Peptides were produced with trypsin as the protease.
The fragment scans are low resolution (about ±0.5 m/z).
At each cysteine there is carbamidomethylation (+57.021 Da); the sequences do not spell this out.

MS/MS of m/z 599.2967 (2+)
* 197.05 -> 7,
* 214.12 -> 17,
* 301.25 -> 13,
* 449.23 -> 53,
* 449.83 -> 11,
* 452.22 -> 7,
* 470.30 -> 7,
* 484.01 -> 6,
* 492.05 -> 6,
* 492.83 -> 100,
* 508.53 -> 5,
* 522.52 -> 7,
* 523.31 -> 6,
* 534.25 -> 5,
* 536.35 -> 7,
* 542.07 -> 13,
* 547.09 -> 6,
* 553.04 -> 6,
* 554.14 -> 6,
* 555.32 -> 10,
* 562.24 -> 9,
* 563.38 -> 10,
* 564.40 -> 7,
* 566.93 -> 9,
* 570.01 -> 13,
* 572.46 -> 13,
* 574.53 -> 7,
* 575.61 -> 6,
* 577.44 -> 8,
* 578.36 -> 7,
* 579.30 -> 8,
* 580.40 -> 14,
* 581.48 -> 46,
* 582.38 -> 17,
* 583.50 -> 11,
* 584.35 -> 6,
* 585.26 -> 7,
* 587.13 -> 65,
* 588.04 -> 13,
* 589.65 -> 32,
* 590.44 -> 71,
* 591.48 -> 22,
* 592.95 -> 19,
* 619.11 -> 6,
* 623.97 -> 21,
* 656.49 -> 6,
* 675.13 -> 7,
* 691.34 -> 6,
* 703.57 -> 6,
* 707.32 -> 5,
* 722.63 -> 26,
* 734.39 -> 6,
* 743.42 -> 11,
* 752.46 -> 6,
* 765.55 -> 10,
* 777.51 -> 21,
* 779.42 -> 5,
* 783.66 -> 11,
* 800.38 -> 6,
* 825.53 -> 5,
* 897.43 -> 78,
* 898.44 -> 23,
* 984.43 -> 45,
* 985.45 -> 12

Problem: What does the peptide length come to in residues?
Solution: 12 residues long.

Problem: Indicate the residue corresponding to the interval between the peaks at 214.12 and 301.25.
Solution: With a residue mass of 87.03, serine (S) matches the gap of 87.13.

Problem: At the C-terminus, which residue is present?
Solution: It is arginine (R).

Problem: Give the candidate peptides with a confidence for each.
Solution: NVSPGPGGIEDR
How sure: 0.99

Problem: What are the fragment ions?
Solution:
ion	m/z
b2-NH3	197.05
b2	214.12
b3	301.25
y9++	449.23
y10++	492.83
b6-H2O	534.25
parent-H2O++	590.44
y7	743.42
b9	779.42
y8	800.38
y9	897.43
y9 iso1	898.44
y10	984.43
y10 iso1	985.45

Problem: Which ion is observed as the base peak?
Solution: The m/z 492.83 peak is y10++, meaning the last 10 residues (SPGPGGIEDR), charge 2+.

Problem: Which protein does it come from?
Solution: Coatomer subunit alpha (A0A8W8N1H7), residues 181 to 192; the same sequence is also encoded elsewhere (other genes: 3).